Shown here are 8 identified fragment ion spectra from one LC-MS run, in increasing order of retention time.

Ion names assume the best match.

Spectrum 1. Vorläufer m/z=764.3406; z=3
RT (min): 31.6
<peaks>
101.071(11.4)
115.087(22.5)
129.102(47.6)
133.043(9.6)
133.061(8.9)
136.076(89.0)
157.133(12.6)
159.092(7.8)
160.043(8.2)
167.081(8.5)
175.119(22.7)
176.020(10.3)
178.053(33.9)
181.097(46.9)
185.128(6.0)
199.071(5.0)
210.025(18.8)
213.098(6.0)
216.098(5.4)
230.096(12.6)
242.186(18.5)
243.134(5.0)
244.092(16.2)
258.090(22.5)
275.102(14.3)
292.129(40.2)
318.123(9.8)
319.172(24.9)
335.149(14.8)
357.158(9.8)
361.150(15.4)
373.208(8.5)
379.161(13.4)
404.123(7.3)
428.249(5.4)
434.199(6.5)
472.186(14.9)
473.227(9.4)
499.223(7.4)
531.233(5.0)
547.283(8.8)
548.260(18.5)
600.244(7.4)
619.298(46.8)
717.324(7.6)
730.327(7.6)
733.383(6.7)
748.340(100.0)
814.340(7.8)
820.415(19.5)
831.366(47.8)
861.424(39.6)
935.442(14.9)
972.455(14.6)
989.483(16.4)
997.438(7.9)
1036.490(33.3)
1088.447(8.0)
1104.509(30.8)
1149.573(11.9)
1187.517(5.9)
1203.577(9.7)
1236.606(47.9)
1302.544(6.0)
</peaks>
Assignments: 175.12 y1 +R; 335.15 y2 +C[Carbamidomethyl]; 548.26 y4 +NV; 619.30 y5 +A; 748.34 y6 +E; 861.42 y7 +I; 989.48 y8 +Q; 1104.51 y9 +D; 1203.58 y10 +V; 242.19 b2 +LK; 428.25 b4 +AD; 717.32 b6 +C[Carbamidomethyl]E; 831.37 b7 +N; 1088.45 b9 +PC[Carbamidomethyl]; 1187.52 b10 +V; 1302.54 b11 +D; 318.12 y2-NH3; 531.23 y4-NH3; 730.33 y6-H2O; 972.46 y8-NH3; 814.34 b7-NH3; 357.16 internal PC[Carbamidomethyl]V; 404.12 internal C[Carbamidomethyl]EN; 472.19 internal PC[Carbamidomethyl]VD; 600.24 internal PC[Carbamidomethyl]VDQ; 101.07 imm Q; 133.04 imm C(cam)
Proposed peptide: LKADC[Carbamidomethyl]ENPC[Carbamidomethyl]VDQIEANVC[Carbamidomethyl]R
Match confidence: very likely
Theoretical neutral mass: 2290.0140 Da | Precursor error: -6.1 ppm | Observed mass: 2290.000 Da
Likely interfering peptide: YQSLTDSSVLDSGR (2+, m/z 764.37): 292.13 b2; 319.17 y3; 379.16 b3; 434.20 y4; 547.28 y5; 733.38 y7; 820.42 y8; 935.44 y9; 1036.49 y10; 1149.57 y11; 1236.61 y12

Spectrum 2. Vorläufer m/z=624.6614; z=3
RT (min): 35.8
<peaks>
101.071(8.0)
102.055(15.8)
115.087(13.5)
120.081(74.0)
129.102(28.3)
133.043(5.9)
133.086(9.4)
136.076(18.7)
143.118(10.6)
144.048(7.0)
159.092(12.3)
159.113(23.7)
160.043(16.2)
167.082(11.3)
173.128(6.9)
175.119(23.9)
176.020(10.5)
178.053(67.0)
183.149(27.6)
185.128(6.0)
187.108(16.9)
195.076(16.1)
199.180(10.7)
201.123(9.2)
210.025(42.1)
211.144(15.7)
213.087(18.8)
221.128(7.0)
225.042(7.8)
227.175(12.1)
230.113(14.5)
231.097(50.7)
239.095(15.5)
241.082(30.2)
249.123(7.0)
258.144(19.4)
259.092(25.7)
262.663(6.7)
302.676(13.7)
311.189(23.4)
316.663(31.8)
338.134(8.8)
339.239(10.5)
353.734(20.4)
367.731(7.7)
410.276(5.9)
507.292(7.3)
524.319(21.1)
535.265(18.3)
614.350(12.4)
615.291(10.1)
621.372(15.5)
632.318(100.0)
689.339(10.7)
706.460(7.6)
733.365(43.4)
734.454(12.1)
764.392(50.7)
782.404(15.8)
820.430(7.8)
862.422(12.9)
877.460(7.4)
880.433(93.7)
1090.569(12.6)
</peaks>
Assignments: 175.12 y1 +R; 535.27 y4 +SC[Carbamidomethyl]I; 632.32 y5 +P; 316.66 y5++; 733.37 y6 +T; 880.43 y7 +F; 1090.57 y9 +PL; 259.09 b2 +EE; 782.40 b7; 615.29 y5-NH3; 241.08 b2-H2O; 338.13 b3-H2O; 764.39 b7-H2O; 862.42 b8-NH3; 102.06 a1; 231.10 a2; 183.15 internal PL-CO; 211.14 internal PL; 221.13 internal FT-CO; 249.12 internal FT; 339.24 internal PLK; 410.28 internal PLKA; 524.32 internal PLKAN; 621.37 internal PLKANP; 120.08 imm F; 133.04 imm C(cam)
Proposed peptide: EEPLKANPLFTPSC[Carbamidomethyl]IR
Match confidence: very likely
Theoretical neutral mass: 1870.9611 Da | Precursor error: +0.7 ppm | Observed mass: 1870.962 Da

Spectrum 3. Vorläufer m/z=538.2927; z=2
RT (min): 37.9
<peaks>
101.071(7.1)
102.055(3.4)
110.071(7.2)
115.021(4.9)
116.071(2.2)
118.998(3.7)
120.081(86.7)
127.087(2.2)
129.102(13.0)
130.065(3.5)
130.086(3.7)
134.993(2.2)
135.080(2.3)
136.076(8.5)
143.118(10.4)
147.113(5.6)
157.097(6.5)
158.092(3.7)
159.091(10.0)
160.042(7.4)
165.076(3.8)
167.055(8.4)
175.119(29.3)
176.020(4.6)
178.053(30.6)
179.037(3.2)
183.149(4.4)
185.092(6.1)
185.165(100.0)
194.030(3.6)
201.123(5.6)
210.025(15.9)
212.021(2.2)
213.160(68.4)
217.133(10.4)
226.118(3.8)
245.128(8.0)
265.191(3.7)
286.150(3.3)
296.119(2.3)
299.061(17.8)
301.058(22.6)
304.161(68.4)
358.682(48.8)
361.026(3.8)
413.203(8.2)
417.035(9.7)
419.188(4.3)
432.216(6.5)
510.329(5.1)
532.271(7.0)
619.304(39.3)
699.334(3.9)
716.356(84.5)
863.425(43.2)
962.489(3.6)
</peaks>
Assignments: 175.12 y1 +R; 304.16 y2 +E; 419.19 y3 +D; 532.27 y4 +L; 619.30 y5 +S; 716.36 y6 +P; 358.68 y6++; 863.43 y7 +F; 432.22 y7++; 962.49 y8 +V; 213.16 b2 +LV; 158.09 y1-NH3; 286.15 y2-H2O; 699.33 y6-NH3; 185.17 a2; 157.10 internal PS-CO; 185.09 internal PS; 201.12 internal SL; 217.13 internal FP-CO; 245.13 internal FP; 413.20 internal PSLD; 102.06 imm E; 120.08 imm F
Proposed peptide: LVFPSLDER
Match confidence: near certain
Theoretical neutral mass: 1074.5710 Da | Precursor error: -0.1 ppm | Observed mass: 1074.571 Da

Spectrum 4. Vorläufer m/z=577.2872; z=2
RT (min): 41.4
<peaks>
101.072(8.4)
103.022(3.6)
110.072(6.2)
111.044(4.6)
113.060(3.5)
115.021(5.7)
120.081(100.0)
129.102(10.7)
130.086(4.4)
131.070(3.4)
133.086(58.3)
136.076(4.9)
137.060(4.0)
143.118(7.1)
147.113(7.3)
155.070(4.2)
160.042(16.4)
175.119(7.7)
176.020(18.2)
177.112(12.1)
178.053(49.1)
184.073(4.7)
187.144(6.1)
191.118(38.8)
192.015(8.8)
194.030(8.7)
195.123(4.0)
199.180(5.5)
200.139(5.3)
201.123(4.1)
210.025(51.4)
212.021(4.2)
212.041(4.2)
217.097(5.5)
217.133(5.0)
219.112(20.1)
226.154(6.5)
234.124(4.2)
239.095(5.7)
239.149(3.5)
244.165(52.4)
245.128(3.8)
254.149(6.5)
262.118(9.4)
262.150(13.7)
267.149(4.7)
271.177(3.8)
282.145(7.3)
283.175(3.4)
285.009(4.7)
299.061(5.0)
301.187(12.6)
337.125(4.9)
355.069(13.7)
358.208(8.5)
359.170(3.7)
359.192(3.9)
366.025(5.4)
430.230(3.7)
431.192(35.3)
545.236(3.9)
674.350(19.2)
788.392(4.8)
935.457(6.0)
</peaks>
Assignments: 147.11 y1 +K; 244.17 y2 +P; 359.19 y3 +D; 430.23 y4 +A; 674.35 y6 +PF; 788.39 y7 +N; 935.46 y8 +F; 219.11 b2 +AF; 129.10 y1-H2O; 130.09 y1-NH3; 226.15 y2-H2O; 191.12 a2; 359.17 internal FNP; 431.19 internal PFAD; 120.08 imm F
Proposed peptide: AFFNPFADPK
Match confidence: near certain
Theoretical neutral mass: 1152.5604 Da | Precursor error: -0.5 ppm | Observed mass: 1152.560 Da

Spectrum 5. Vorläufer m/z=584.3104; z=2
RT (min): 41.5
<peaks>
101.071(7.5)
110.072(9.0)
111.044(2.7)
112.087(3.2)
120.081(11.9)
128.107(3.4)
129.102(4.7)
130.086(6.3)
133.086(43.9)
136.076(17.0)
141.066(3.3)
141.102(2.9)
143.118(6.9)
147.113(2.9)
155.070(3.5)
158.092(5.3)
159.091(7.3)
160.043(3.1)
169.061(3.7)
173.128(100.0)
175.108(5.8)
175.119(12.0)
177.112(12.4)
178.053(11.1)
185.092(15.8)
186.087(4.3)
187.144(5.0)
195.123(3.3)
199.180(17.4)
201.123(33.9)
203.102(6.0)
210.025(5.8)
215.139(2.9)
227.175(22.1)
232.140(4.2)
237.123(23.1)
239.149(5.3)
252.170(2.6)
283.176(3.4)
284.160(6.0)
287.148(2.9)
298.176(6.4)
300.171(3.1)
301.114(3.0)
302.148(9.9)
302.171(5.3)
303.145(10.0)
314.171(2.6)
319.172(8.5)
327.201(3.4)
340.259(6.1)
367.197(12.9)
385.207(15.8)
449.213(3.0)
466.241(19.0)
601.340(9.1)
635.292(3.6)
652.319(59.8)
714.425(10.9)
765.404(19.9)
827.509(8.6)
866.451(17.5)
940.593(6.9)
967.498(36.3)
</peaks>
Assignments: 175.12 y1 +R; 232.14 y2 +G; 319.17 y3 +S; 466.24 y4 +F; 652.32 y5 +W; 765.40 y6 +I; 866.45 y7 +T; 967.50 y8 +T; 201.12 b2 +SI; 302.17 b3 +T; 158.09 y1-NH3; 302.15 y3-NH3; 449.21 y4-NH3; 635.29 y5-NH3; 284.16 b3-H2O; 385.21 b4-H2O; 173.13 a2; 175.11 internal TT-CO; 185.09 internal TT-H2O; 187.14 internal IT-CO; 203.10 internal TT; 215.14 internal IT; 300.17 internal IW; 112.09 imm R-NH3; 120.08 imm F; 159.09 imm W
Proposed peptide: SITTIWFSGR
Match confidence: near certain
Theoretical neutral mass: 1166.6084 Da | Precursor error: -1.8 ppm | Observed mass: 1166.606 Da

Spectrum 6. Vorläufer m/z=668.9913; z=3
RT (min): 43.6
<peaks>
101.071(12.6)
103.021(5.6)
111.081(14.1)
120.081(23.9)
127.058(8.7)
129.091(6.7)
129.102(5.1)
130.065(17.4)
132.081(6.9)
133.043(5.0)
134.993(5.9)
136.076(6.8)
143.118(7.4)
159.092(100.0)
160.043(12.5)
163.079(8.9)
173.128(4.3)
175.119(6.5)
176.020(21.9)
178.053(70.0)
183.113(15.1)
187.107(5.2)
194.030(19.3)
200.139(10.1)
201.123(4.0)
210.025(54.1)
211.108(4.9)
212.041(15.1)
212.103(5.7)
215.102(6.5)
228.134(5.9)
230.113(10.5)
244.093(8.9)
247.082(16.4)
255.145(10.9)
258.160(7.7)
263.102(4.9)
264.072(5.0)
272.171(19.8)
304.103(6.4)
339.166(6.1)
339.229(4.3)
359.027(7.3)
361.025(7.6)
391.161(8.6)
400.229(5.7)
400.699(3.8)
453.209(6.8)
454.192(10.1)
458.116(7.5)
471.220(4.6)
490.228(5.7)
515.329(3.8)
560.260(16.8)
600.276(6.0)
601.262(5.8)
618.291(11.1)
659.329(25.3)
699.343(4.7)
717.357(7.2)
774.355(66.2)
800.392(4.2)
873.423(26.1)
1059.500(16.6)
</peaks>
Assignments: 175.12 y1 +R; 272.17 y2 +P; 400.23 y3 +Q; 560.26 y4 +C[Carbamidomethyl]; 659.33 y5 +V; 774.36 y6 +D; 873.42 y7 +V; 1059.50 y8 +W; 228.13 b2 +QV; 471.22 b4 +QD; 618.29 b5 +F; 717.36 b6 +V; 255.15 y2-NH3; 211.11 b2-NH3; 339.17 b3-NH3; 453.21 b4-H2O; 454.19 b4-NH3; 600.28 b5-H2O; 601.26 b5-NH3; 699.34 b6-H2O; 800.39 b7-H2O; 101.07 a1; 200.14 a2; 173.13 internal VT-CO; 183.11 internal VT-H2O; 187.11 internal VD-CO; 201.12 internal VT; 212.10 internal TQ-H2O; 215.10 internal VD; 230.11 internal TQ; 244.09 internal QD; 263.10 internal DF; 391.16 internal QDF; 490.23 internal VQDF; 120.08 imm F; 133.04 imm C(cam); 159.09 imm W
Proposed peptide: QVQDFVTQWVDVC[Carbamidomethyl]QPR
Match confidence: near certain
Theoretical neutral mass: 2003.9523 Da | Precursor error: -0.1 ppm | Observed mass: 2003.952 Da

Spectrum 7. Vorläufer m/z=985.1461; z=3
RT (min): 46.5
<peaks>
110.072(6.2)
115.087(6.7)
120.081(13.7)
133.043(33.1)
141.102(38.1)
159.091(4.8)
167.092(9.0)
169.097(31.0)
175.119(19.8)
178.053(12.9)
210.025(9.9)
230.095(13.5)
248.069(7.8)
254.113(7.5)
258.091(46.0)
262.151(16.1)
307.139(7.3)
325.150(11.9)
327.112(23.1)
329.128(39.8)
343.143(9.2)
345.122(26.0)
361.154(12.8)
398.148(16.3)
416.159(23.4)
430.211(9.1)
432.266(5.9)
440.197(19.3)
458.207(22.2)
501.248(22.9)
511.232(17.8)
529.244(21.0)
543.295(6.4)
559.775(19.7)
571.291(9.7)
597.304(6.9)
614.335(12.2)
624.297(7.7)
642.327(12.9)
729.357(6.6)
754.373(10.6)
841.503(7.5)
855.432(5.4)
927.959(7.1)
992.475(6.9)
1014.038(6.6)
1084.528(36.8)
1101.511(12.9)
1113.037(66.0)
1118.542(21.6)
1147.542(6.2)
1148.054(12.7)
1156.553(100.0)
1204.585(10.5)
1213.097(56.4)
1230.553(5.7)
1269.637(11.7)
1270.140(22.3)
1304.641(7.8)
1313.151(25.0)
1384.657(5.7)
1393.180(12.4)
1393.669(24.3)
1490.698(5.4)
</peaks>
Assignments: 175.12 y1 +R; 432.27 y3 +TR; 1118.54 y9; 559.78 y9++; 624.30 y10++ +E; 754.37 y12++ +FL; 927.96 y15++ +FTV; 1084.53 y18++ +PSE; 1113.04 y19++ +G; 1156.55 y20++ +S; 1213.10 y21++ +L; 1269.64 y22++ +L; 1313.15 y23++ +S; 1393.18 y24++ +C[Carbamidomethyl]; 169.10 b2 +AP; 329.13 b3 +C[Carbamidomethyl]; 416.16 b4 +S; 529.24 b5 +L; 642.33 b6 +L; 729.36 b7 +S; 543.30 y4-H2O; 1101.51 y9-NH3; 1230.55 y10-NH3; 1490.70 y12-NH3; 1147.54 y20-H2O++; 1204.59 y21-NH3++; 1304.64 y23-NH3++; 1384.66 y24-NH3++; 398.15 b4-H2O; 511.23 b5-H2O; 141.10 a2; 501.25 a5; 614.34 a6; 230.10 internal PC[Carbamidomethyl]-CO; 248.07 internal C[Carbamidomethyl]S; 258.09 internal PC[Carbamidomethyl]; 327.11 internal PC[Carbamidomethyl]S-H2O; 343.14 internal C[Carbamidomethyl]SL-H2O; 345.12 internal PC[Carbamidomethyl]S; 361.15 internal C[Carbamidomethyl]SL; 458.21 internal PC[Carbamidomethyl]SL; 571.29 internal PC[Carbamidomethyl]SLL; 120.08 imm F; 133.04 imm C(cam); 1270.14 y22++ 13C
Proposed peptide: APC[Carbamidomethyl]SLLSGPSEFTVFLEPTTEEETRR
Match confidence: near certain
Theoretical neutral mass: 2952.4175 Da | Precursor error: -0.3 ppm | Observed mass: 2952.416 Da

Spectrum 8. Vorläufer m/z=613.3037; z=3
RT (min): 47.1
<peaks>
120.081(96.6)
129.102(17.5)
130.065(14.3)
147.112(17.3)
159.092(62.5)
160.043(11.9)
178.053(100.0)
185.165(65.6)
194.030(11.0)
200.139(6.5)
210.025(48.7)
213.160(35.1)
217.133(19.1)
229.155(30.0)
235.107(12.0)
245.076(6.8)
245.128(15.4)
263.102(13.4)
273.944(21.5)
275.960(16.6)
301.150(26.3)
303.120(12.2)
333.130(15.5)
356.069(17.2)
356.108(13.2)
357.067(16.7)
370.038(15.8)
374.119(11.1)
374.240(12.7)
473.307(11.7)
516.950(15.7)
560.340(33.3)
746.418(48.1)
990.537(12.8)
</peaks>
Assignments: 147.11 y1 +K; 374.24 y3 +NI; 473.31 y4 +V; 560.34 y5 +S; 746.42 y6 +W; 990.54 y8 +PF; 213.16 b2 +VL; 129.10 y1-H2O; 185.17 a2; 217.13 internal PF-CO; 235.11 internal FD-CO; 245.08 internal DE; 245.13 internal PF; 263.10 internal FD; 301.15 internal SVN; 356.11 internal DEE-H2O; 374.12 internal DEE; 120.08 imm F; 159.09 imm W
Proposed peptide: VLFDEEDPFWSVNIK
Match confidence: near certain
Theoretical neutral mass: 1836.8934 Da | Precursor error: -2.3 ppm | Observed mass: 1836.889 Da

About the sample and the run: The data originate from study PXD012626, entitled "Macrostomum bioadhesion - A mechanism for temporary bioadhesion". The origin of the sample is Macrostomum lignano. Experimental condition: strain: DV1; material: adhesive footprints. Proteolysis: trypsin. The spectra come from Q Exactive, and fragmentation was by HCD.